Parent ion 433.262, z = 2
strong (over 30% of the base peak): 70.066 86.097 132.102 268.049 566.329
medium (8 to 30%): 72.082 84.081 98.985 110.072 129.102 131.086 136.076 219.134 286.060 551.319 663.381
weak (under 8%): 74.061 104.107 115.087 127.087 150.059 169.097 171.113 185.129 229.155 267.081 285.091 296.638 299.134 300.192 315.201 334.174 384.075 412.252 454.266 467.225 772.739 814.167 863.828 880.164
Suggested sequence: KVSPPGPAL
ID confidence: 99%
Modified residues: none
Chemical formula: C40H68N10O11
Bond coverage: 5 of 8
Organism: Homo sapiens
Peaks accounted for:
86.097  immonium L/I
70.066  immonium P
132.102  y1
566.329  b6
84.081  immonium K-NH3
551.319  y6
72.082  immonium V
663.381  b7
454.266  y5
315.201  b3
412.252  b4
185.129  y2-H2O
300.192  y3
169.097  int PA

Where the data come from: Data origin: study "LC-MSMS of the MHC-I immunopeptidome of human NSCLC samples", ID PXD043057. Taxonomy: Homo sapiens. Sample conditions: material: lung tumor tissue; clinical group: non-small cell lung carcinoma; extract: MHC class I immunoprecipitation (W6/32), eluted peptides. Proteolytic digestion was not part of the sample preparation. The mass spectrometer used for acquisition was orbitrap.